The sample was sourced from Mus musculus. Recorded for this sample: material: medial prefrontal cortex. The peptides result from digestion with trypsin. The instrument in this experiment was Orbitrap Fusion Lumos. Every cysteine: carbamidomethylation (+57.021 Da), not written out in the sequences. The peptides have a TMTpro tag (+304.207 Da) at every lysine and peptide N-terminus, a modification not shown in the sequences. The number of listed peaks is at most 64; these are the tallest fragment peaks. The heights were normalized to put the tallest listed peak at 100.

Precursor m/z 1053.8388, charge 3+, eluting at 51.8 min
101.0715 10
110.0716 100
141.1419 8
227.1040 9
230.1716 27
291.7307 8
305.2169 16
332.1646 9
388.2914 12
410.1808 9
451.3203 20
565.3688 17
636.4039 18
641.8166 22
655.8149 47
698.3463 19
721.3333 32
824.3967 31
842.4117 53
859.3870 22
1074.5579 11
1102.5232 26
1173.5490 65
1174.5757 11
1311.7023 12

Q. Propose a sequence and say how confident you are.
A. {"FMDGSPYAHMFEMPAGESSFANK": 0.99}

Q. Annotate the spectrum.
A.
imm. H	110.0716
tag ion	305.2169
y1	451.3203
y2	565.3688
y3	636.4039
b9 2+	655.8149
b3	698.3463
b10 2+	721.3333
b5-H2O	824.3967
b5	842.4117
b12 2+	859.3870
b7	1102.5232
b8	1173.5490
y10	1311.7023

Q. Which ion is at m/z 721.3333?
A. m/z 721.3333 is due to b10 2+, that is, the first 10 residues (FMDGSPYAHM), charge 2+.

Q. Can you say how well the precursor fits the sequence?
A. By calculation the m/z is 1053.8338, which means an error of +4.7 ppm.

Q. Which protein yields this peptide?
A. Glutamate receptor ionotropic, NMDA 2B (Grin2b, Q01097), residues 1330 to 1352.